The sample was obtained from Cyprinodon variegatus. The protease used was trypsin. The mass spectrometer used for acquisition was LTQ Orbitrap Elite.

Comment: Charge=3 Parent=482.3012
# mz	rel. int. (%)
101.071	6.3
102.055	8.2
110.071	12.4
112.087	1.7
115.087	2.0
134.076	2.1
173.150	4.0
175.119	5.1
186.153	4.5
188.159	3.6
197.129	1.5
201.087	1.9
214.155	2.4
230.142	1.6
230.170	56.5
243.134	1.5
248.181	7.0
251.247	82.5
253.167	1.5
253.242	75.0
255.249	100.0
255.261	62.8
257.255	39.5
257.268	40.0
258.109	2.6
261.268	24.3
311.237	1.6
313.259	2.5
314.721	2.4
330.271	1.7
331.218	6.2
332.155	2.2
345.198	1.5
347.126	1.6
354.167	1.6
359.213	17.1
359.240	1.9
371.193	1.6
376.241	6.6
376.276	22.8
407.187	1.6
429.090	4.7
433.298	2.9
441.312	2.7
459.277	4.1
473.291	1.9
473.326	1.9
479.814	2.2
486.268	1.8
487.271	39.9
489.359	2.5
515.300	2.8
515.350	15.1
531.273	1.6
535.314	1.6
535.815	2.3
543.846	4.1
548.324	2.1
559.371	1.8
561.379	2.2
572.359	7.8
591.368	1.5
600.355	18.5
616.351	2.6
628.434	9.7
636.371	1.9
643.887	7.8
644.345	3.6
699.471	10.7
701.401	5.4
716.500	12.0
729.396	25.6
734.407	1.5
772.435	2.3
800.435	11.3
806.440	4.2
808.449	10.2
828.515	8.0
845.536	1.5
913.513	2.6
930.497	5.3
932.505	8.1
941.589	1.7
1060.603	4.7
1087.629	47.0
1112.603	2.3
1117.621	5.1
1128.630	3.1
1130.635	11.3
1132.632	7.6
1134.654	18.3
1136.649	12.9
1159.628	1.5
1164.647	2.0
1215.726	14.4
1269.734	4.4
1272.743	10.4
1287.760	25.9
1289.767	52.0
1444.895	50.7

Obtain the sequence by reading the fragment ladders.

The precursor ion at m/z 482.3012 carries charge 3+, so its neutral mass is 1443.882 Da.

The y series goes from the C-terminus, and its starting value is water plus a proton (19.018):
y1 376.276: +357.258 = K(+229.16)
y 716.500: +340.224 = a gap that this step does not resolve
y 845.536: +129.036 = E
From the final y ion to the full peptide (MH+): 599.35 = a gap that this step does not resolve

b ions: N-terminus first, starting mass one proton (1.007):
b1 359.213: +358.206 = E with the terminal +229.16
b2 487.271: +128.058 = Q
b3 600.355: +113.084 = L/I
b4 729.396: +129.041 = E
b5 800.435: +71.039 = A
b6 913.513: +113.078 = L/I
From the last b ion to the whole peptide (MH+ - H2O): 513.37 = tentatively K(+229.16) + R, order unknown

Joining the ladders at b 913.513 and y 376.276: 156.11 = R

The sequence assigned to this spectrum is [TMT6plex]-EQLEALRK[TMT6plex], and its computed mass is 1443.882 Da. The steps do not tell L from I, so the letters chosen there are not shown by the ladders.

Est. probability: 0.99
Peak identities: imm Q (101.071) | imm E (102.055) | imm R-NH3 (112.087) | whole tag (230.170) | y3-NH3++ (314.721) | a1 (331.218) | b1 (359.213) | y1 (376.276) | a2 (459.277) | y6++ (479.814) | b2 (487.271) | y2-NH3 (515.350) | b7++ (535.314) | y7++ (543.846) | a3 (572.359) | b3 (600.355) | y3-NH3 (628.434) | y4-NH3 (699.471) | a4 (701.401) | y4 (716.500) | b4 (729.396) | a5 (772.435) | b5 (800.435) | y5-NH3 (828.515) | y5 (845.536) | b6 (913.513) | y6-NH3 (941.589) | precursor (1444.895)